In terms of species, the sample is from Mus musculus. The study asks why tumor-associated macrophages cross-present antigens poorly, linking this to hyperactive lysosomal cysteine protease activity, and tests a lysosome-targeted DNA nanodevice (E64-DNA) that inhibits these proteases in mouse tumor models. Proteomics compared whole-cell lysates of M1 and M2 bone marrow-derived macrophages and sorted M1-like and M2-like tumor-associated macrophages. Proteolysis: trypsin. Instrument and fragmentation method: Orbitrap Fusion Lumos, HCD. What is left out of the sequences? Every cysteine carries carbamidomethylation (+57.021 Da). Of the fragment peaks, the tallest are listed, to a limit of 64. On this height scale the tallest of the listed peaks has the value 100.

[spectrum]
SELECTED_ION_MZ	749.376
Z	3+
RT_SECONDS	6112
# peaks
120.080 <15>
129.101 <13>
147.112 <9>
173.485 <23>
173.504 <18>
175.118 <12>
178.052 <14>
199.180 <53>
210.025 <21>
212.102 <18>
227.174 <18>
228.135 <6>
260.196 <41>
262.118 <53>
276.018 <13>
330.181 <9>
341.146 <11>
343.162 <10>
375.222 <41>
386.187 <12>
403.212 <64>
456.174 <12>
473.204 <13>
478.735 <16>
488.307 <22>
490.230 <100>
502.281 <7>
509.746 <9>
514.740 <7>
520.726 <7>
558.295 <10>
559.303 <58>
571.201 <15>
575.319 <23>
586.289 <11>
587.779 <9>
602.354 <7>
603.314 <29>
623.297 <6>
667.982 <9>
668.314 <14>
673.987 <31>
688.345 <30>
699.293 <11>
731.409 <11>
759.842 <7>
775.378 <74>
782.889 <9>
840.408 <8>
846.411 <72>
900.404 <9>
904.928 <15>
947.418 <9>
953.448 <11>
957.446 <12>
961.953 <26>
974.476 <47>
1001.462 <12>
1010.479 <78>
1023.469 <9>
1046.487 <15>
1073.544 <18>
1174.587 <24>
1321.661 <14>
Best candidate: ILPNEDDKFTVQASEGVPMR
Probability correct: 99%
Lower-ranked matches: none close
Modified residues: none
Monoisotopic mass: 2245.1049 Da
From protein: Phosphatidylinositol 3,4,5-trisphosphate 5-phosphatase 1 (Inpp5d, Q9ES52)
Residues: 58-77
Measured neutral mass: 2245.106 Da
Order taken from the database: D7-K8, P18-M19
Fragment annotation: {"y1": 175.118, "y3": 403.212, "y4": 502.281, "y5": 559.303, "y6": 688.345, "y7": 775.378, "y8": 846.411, "y9": 974.476, "y10": 1073.544, "y11": 1174.587, "y12": 1321.661, "y14^2+": 782.889, "y15^2+": 840.408, "y16^2+": 904.928, "y17^2+": 961.953, "y18^2+": 1010.479, "y18^3+": 673.987, "b2": 227.174, "y3-NH3": 386.187, "y9-NH3": 957.446, "y9-H2O^2+": 478.735, "y17-NH3^2+": 953.448, "y18-H2O^2+": 1001.462, "a2": 199.180, "int. PN": 212.102, "int. VQ": 228.135, "int. PNE": 341.146, "int. PNED": 456.174, "int. PNEDD": 571.201, "int. PNEDDK": 699.293, "immonium F": 120.080}